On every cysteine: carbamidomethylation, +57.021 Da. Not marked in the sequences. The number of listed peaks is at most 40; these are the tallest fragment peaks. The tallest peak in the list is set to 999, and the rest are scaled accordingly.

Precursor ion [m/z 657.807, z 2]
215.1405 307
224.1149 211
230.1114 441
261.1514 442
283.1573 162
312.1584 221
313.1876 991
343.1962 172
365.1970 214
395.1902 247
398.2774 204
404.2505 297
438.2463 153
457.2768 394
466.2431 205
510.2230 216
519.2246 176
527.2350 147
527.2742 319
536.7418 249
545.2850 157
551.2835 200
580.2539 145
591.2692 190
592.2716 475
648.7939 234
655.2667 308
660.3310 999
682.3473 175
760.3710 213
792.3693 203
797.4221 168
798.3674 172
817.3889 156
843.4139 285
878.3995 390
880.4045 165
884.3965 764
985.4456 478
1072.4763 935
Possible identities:
  ELSTSDYDKEK [very high, 99%]
Formula: C55H87N13O24; Theoretical neutral mass: 1313.5987 Da; Cleavages seen: 4 of 10; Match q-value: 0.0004; Residues whose order the peaks leave open: E1-L2, S5-D8, K9-K11
Annotation:
y3	404.2505
y7	884.3965
y8	985.4456
y9	1072.4763
y9 2+	536.7418
b3-H2O	312.1584
a2	215.1405
p-H2O 2+	648.7939

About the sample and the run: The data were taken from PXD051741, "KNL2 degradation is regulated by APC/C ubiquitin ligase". Species: Arabidopsis thaliana. Recorded for this sample: extract: IgG bead affinity purification, in-gel tryptic digest. Digestion enzyme: trypsin. Acquired on maXis.